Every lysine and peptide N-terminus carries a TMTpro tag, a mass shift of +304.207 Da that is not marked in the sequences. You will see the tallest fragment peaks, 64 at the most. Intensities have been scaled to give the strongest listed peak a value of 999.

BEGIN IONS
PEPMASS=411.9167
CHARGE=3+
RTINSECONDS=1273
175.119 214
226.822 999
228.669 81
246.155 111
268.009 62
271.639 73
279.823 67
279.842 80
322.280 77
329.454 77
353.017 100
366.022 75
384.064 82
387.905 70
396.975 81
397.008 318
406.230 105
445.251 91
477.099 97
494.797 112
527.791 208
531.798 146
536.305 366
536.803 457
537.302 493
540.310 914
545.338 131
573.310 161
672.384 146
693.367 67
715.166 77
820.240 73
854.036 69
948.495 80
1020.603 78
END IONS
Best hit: TRVQQAAR (prob. 99%)
Elemental formula: C45[13C]7H93N17[15N]2O15 | Error: +0.7 ppm | Share of listed intensity explained: 17% | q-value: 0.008 | Precursor neutral mass: 1232.728 Da | Order not fixed by the main ion series: T1-R2, Q5-A6
Interpreted peaks:
- y1+, 175.119
- y2+, 246.155
- y7-NH3++, 406.230
- y4+, 445.251
- b6++, 494.797
- b2-NH3+, 545.338
- y5+, 573.310
- y6+, 672.384

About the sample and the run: Protease for the digest: trypsin. The data come from Orbitrap Fusion Lumos.